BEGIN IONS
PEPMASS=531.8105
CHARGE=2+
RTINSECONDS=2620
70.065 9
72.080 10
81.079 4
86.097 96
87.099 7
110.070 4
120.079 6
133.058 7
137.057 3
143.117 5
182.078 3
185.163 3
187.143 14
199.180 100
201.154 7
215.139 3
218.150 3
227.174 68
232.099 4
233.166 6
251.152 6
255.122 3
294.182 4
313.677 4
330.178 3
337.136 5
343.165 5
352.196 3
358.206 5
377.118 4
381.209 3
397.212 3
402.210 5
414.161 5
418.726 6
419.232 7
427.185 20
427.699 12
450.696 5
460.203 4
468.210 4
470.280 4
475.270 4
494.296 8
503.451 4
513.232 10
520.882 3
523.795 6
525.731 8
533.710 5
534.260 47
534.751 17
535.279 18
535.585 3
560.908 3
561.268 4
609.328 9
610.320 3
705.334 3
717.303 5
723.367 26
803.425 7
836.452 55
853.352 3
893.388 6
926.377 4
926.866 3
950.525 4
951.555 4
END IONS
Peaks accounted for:
mz,ion
294.182,y2+
381.209,y3+
494.296,y4+
609.328,y5+
723.367,y6+
836.452,y7+
418.726,y7++
475.270,y8++
227.174,b2+
199.180,a2+
86.097,imm. L/I
120.079,imm. F
87.099,imm. L/I 13C
Possible identities:
* LLINDLSFK | 0.99
Modifications: none
Chemical formula: C50H83N11O14
Theoretical neutral mass: 1061.6121 Da
Matched intensity: 52%
Organism: Methylotuvimicrobium alcaliphilum

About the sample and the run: Organism of origin: Methylotuvimicrobium alcaliphilum 20Z. The study asks how a Methylotuvimicrobium alcaliphilum strain adapted by laboratory evolution to tolerate rhamnolipids differs from its parent when grown on methane without rhamnolipids. The wild-type and adapted (DASS) strains were grown in triplicate in Pi medium under methane–air, and cells were harvested at 24 and 48 h for whole-proteome analysis. Proteomic results were combined with metabolite and fatty acid measurements. Sample conditions: material: cells; medium: Pi medium with methane. Enzymatic digestion was performed using trypsin. MS used: 6550 iFunnel Q-TOF LC/MS.